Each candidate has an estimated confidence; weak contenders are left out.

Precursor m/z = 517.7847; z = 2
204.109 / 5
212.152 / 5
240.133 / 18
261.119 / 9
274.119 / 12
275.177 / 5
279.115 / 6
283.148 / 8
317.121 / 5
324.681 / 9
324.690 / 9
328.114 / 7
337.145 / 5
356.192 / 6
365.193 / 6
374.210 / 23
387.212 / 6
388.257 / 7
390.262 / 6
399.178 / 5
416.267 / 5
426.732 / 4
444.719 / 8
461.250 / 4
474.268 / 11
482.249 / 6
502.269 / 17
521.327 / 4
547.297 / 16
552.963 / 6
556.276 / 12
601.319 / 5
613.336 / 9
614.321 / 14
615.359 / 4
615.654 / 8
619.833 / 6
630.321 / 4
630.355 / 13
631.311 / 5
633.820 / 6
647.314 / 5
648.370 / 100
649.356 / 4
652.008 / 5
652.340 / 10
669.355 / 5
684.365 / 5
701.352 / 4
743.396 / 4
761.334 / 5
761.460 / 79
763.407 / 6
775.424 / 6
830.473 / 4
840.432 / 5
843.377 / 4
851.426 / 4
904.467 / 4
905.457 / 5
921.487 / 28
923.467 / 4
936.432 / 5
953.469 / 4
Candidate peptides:
  IC(cam)LPYLQK | probable, 90%
Mods: carbamidomethylation on C2
Theoretical neutral mass: 1033.5630 Da
Share of listed intensity explained: 47%
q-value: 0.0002
Precursor neutral mass: 1033.555 Da
Order not shown by the fragments: P4-Y5, Q7-K8
Ion assignments:
mz,ion
274.119,b2
275.177,y2
324.690,y5(2+)
374.210,int(LPY)
387.212,b3
388.257,y3
461.250,y7(2+)
502.269,int(PYLQ)
647.314,b5
648.370,y5
761.460,y6
904.467,y7-NH3
921.487,y7

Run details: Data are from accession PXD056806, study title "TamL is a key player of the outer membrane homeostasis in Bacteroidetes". Source organism: Flavobacterium johnsoniae. Experimental condition: medium: CYE medium. Proteins were cut into peptides with trypsin. Acquisition was done on timsTOF Pro.